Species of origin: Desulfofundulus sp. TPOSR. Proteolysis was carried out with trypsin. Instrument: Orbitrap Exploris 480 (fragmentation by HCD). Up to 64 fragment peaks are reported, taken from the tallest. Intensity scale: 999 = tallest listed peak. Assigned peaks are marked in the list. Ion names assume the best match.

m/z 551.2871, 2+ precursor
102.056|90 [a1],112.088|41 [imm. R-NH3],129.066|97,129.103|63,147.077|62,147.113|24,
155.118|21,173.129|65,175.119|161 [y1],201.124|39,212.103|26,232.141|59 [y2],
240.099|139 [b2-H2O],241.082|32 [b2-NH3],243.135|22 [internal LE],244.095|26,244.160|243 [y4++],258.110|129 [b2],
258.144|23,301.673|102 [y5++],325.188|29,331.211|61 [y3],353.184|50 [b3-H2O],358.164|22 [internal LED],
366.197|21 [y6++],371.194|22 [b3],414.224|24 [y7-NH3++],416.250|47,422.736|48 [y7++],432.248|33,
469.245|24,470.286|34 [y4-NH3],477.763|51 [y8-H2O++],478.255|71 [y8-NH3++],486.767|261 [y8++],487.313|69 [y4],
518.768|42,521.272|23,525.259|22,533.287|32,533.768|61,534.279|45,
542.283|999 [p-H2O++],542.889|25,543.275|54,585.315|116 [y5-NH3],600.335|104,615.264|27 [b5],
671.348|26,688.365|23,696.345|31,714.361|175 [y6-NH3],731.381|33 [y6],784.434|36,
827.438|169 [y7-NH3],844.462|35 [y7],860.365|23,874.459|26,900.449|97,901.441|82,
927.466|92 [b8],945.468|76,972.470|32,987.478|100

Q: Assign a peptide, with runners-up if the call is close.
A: EQLEDRVGR, confident, 99%
Likely co-fragmented peptide: LSGENPAGVEK [z=2] - 147.113 [y1]; 201.124 [b2]; 258.144 [b3]; 432.248 [y4]; 600.335 [y6]; 900.449 [y9]; 987.478 [y10]